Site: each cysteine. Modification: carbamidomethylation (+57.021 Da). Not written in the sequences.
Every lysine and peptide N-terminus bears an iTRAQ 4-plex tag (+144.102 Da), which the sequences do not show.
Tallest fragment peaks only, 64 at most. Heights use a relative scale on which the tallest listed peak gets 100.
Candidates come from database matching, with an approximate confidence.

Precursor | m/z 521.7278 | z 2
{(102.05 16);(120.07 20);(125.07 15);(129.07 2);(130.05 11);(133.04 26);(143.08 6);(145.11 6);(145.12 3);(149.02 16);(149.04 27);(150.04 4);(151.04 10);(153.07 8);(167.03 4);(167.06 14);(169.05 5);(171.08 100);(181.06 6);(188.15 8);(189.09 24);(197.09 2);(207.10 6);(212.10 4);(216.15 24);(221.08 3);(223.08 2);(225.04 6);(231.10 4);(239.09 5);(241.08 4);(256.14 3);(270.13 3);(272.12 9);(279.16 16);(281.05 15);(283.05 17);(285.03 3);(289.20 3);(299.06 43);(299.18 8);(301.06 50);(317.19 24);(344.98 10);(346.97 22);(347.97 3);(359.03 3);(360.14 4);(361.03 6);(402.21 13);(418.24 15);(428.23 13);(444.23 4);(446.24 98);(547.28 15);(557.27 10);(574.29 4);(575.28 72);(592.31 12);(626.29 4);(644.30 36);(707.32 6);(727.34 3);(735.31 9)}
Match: ATEECTST
Confidence: confident, 99%
Close rivals: nothing close
Mods: only the fixed ones
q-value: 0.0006
Protein: Large ribosomal subunit protein mL39 (MRPL39, Q9NYK5)
Protein positions: 331-338
Fragment annotation: 102.05 y1-H2O, 120.07 y1, 133.04 imm C(cam), 188.15 a1, 189.09 y2-H2O, 207.10 y2, 216.15 b1, 289.20 a2, 299.18 b2-H2O, 317.19 b2, 360.14 internal-TEE, 418.24 a3, 428.23 b3-H2O, 446.24 b3, 547.28 a4, 557.27 b4-H2O, 575.28 b4, 707.32 a5, 735.31 b5

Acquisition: The material is from Homo sapiens. Sample conditions: strain: HCT116; material: cells; health: colorectal cancer; itraq mix: metastatic clone (116, 117) vs non-metastatic parent clone (114, 115). Proteins were digested with trypsin. For these measurements the instrument was LTQ Orbitrap Velos.